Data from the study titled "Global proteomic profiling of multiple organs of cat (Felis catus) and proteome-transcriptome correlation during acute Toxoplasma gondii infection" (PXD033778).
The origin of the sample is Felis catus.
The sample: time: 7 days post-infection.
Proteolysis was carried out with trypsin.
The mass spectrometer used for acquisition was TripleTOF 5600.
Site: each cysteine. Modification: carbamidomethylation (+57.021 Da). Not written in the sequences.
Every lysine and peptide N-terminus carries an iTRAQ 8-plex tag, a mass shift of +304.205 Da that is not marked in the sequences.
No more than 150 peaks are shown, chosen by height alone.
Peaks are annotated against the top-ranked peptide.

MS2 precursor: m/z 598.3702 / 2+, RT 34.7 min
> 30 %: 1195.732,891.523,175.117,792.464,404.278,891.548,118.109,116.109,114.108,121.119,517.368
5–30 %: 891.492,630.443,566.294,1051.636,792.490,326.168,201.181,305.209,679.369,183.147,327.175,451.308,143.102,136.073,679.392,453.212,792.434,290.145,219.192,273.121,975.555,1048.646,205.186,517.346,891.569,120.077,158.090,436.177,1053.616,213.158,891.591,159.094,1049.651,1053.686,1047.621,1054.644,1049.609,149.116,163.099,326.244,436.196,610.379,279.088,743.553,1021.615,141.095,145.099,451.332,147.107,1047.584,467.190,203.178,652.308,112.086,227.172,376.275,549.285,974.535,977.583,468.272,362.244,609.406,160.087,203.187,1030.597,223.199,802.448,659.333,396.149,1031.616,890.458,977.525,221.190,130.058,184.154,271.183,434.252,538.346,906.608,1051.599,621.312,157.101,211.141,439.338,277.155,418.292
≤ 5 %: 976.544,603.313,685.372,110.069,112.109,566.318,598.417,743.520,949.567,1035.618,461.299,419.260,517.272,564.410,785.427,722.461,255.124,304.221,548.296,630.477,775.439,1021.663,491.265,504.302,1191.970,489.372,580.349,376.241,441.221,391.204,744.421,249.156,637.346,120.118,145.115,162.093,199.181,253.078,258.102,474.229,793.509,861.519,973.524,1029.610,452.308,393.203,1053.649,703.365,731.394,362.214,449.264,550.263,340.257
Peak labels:
m/z 175.117: y1
m/z 290.145: y2
m/z 566.294: y4
m/z 679.369: y5
m/z 418.292: b1
m/z 517.368: b2
m/z 630.443: b3
m/z 793.509: b4
m/z 906.608: b5
m/z 1021.615: b6
m/z 158.090: y1-NH3
m/z 273.121: y2-NH3
m/z 489.372: a2
m/z 1195.732: precursor
m/z 112.086: R-NH3 immonium
m/z 136.073: Y immonium
m/z 305.209: tag ion
m/z 114.108: reporter ion
m/z 116.109: reporter ion
m/z 118.109: reporter ion
m/z 120.118: reporter ion
m/z 121.119: reporter ion
Best match: IVIYIDR (prob. 45%); or LVLYIDR (prob. 45%)
These differ only by I and L, which have the same mass.
Observed mass: 1194.726 Da